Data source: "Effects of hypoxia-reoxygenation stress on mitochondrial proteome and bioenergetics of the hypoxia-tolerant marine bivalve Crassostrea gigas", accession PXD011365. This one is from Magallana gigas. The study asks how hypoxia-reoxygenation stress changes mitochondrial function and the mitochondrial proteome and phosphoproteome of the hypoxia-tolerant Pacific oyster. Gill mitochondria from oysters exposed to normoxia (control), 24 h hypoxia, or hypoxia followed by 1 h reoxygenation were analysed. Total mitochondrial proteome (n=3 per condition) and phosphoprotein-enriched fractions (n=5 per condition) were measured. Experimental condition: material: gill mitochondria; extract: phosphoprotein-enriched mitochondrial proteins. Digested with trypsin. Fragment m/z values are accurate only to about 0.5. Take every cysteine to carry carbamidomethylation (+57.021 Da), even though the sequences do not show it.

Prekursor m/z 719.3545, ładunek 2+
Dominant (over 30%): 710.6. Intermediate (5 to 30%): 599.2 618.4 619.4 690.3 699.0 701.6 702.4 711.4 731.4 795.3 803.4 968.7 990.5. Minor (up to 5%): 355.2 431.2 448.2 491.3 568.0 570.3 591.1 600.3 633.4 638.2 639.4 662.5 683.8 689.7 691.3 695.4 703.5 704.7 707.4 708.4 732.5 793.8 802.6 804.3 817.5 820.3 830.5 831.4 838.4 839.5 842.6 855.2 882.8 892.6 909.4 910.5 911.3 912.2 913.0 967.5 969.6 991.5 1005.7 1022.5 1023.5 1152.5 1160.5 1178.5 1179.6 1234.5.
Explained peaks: 618.4 -> y6; 731.4 -> y7; 830.5 -> y8; 990.5 -> y9; 448.2 -> b4; 707.4 -> b6; 820.3 -> b7; 1234.5 -> b11; 1160.5 -> y11-H2O; 431.2 -> b4-NH3; 591.1 -> b5-NH3; 690.3 -> b6-NH3; 803.4 -> b7-NH3; 710.6 -> parent-H2O++; 619.4 -> y6 13C; 691.3 -> b6-NH3 13C; 732.5 -> y7 13C; 804.3 -> b7-NH3 13C; 831.4 -> y8 13C; 991.5 -> y9 13C
Rank 1: QMGMCVLPFGIGK
Estimated confidence: secure, 99%
Mass error: -2.4 ppm | Observed mass: 1436.694 Da